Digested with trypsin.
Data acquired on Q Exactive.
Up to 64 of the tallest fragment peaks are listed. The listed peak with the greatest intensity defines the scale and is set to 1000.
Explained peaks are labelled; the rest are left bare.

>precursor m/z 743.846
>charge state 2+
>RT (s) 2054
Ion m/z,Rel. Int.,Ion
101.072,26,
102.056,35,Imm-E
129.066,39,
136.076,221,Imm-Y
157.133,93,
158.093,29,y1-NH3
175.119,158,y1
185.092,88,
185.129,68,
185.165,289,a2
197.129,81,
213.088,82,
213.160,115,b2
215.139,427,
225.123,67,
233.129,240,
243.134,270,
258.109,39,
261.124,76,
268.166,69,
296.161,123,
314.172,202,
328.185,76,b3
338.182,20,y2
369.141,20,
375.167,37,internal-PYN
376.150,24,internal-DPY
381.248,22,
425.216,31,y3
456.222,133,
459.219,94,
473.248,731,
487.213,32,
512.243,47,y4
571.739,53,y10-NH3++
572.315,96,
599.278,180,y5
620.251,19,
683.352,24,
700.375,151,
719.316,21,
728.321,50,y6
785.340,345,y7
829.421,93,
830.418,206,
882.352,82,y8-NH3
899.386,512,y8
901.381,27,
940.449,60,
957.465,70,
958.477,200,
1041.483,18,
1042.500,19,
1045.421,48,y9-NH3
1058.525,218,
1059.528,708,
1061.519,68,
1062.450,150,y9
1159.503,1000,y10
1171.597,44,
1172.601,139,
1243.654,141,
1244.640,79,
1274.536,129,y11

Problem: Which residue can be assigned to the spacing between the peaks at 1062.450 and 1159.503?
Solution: Delta = 97.053; match: proline (P) (residue mass 97.053).

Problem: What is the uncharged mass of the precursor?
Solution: The expression (m/z − 1.00728) × 2 evaluates to 1485.677 Da.

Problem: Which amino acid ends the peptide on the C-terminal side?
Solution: Arginine (R)

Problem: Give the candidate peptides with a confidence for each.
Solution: VLDPYNGESSSYR (high, 99%)

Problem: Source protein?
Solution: Dentilisin component prcA like protein (prcA, S5ZVT0, Treponema pedis), residues 292 to 304.

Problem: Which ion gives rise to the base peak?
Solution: m/z 1159.503 = y10; the last 10 residues (PYNGESSSYR), charge 1+.